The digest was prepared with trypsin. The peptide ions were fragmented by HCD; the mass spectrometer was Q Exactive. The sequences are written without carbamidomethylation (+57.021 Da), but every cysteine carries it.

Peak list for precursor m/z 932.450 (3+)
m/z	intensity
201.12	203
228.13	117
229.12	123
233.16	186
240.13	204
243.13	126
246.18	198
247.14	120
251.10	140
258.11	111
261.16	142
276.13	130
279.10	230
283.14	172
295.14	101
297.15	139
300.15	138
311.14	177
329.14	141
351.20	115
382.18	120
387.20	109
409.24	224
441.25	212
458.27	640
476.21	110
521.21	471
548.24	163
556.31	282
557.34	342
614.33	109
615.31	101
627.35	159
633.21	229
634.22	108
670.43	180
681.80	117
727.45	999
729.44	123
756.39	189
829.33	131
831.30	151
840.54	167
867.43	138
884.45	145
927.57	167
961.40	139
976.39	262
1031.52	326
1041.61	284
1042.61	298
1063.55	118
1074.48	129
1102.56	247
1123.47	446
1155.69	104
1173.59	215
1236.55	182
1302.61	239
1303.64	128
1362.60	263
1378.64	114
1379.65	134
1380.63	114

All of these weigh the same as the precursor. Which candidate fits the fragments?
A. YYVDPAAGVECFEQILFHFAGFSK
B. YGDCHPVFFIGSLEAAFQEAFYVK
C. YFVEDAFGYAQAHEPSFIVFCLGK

YGDCHPVFFIGSLEAAFQEAFYVK, choice B.

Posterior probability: 0.99
Peak assignments: 246.18 [y2], 409.24 [y3], 556.31 [y4], 627.35 [y5], 756.39 [y6], 884.45 [y7], 1031.52 [y8], 1102.56 [y9], 1173.59 [y10], 633.21 [b5], 829.33 [b7], 976.39 [b8], 1123.47 [b9], 1236.55 [b10], 867.43 [y7-NH3], 1362.60 [b12-H2O], 681.80 [b12-H2O 2+], 329.14 [internal QEA], 382.18 [internal AFY], 476.21 [internal AFQE]